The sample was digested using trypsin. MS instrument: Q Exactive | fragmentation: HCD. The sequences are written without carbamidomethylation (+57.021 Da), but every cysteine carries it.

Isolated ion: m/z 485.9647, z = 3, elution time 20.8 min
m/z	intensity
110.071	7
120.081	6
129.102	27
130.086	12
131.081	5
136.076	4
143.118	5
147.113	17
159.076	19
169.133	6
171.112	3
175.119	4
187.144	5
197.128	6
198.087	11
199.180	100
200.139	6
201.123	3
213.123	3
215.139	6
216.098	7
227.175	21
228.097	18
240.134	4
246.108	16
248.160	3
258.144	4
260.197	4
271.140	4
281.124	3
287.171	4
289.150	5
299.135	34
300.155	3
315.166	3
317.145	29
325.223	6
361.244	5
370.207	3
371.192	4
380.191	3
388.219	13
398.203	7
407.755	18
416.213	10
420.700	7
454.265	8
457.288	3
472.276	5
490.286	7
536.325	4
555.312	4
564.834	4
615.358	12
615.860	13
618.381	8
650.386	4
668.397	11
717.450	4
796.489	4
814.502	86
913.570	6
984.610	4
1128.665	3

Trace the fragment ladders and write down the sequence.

The 3+ precursor ion, m/z 485.9647, has neutral mass 1454.872 Da.

Reading from the C-terminal end, the y series starts at water plus a proton (19.018):
y1 147.113: +128.095 = K
y2 260.197: +113.084 = L/I
y3 361.244: +101.047 = T
y4 490.286: +129.042 = E
y5 618.381: +128.095 = K
y6 717.450: +99.069 = V
y7 814.502: +97.052 = P
y8 913.570: +99.068 = V
y9 984.610: +71.040 = A
y11 1128.665: +144.055 = a gap (could be G + S, in either order)
Step from the final y ion to the whole peptide (MH+): 327.21 = a stretch that the mass alone does not identify

b series, N-terminal residue first, counted from a proton (1.007):
b2 227.175: +226.168 = maybe L/I + L/I
b 472.276: +245.101 = a gap (could be M + N, in either order)

b 227.175 plus y 1128.665 differs from the neutral mass plus two protons by 101.05 = T

So far the sequence reads <226.168>T<144.055>AVPVKETLK, with masses in place of the unread parts. L stands for leucine or isoleucine, which have the same mass.

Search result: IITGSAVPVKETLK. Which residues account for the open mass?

226.168 = II (calculated 226.168)
144.055 = GS (calculated 144.053)
Its calculated mass is 1454.871 Da, and the precursor gives 1454.872.

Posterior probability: 99%
Interpreted peaks:
mz,ion
147.113,y1
260.197,y2
361.244,y3
490.286,y4
618.381,y5
717.450,y6
814.502,y7
407.755,y7++
913.570,y8
457.288,y8++
984.610,y9
536.325,y10++
1128.665,y11
564.834,y11++
615.358,y12++
227.175,b2
472.276,b5
129.102,y1-H2O
130.086,y1-NH3
796.489,y7-H2O
454.265,b5-H2O
199.180,a2
131.081,internal TG-CO
143.118,internal AV-CO
159.076,internal TG
169.133,internal VP-CO
171.112,internal AV
187.144,internal IT-CO
197.128,internal VP
198.087,internal GSA-H2O
215.139,internal IT
216.098,internal GSA
228.097,internal TGS-H2O
240.134,internal KE-H2O
246.108,internal TGS
258.144,internal KE
315.166,internal GSAV
317.145,internal TGSA
325.223,internal PVK
555.312,internal PVKET
668.397,internal PVKETL
615.860,y12++ 13C